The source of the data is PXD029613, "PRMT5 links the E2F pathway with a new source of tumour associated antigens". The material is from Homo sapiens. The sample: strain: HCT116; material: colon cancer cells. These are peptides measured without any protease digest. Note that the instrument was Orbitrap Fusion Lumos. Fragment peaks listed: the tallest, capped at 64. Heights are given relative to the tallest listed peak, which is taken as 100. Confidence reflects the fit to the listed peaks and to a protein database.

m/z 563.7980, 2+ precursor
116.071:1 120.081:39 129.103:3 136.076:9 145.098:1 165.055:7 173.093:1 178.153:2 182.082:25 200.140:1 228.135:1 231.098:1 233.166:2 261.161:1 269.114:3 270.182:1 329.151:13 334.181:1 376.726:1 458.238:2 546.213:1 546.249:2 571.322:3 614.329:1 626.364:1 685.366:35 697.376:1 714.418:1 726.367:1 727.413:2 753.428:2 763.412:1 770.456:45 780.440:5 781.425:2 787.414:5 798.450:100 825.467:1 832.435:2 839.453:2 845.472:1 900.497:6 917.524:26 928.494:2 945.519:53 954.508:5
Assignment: ATERINLFY (prob. 99%)
Error: -0.4 ppm | Share of listed intensity explained: 88% | Bond coverage: 7 of 8 | Source protein: Myosin-15 (MYH15, Q9Y2K3) | Protein positions: 1701-1709 | Protein's organism: Homo sapiens | Precursor neutral mass: 1125.581 Da | Residues whose order the peaks leave open: A1-T2
Peak labels: 120.081 -> imm F | 136.076 -> imm Y | 145.098 -> a_2 | 173.093 -> b_2 | 182.082 -> y_1 | 200.140 -> internal IN-CO | 228.135 -> internal IN | 231.098 -> internal TE | 233.166 -> internal LF-CO | 261.161 -> internal LF | 329.151 -> y_2 | 334.181 -> b_6-H2O 2+ | 458.238 -> b_4 | 571.322 -> b_5 | 685.366 -> b_6 | 770.456 -> a_7 | 780.440 -> b_7-H2O | 781.425 -> b_7-NH3 | 798.450 -> b_7 | 825.467 -> y_6 | 917.524 -> a_8 | 928.494 -> b_8-NH3 | 945.519 -> b_8 | 954.508 -> y_7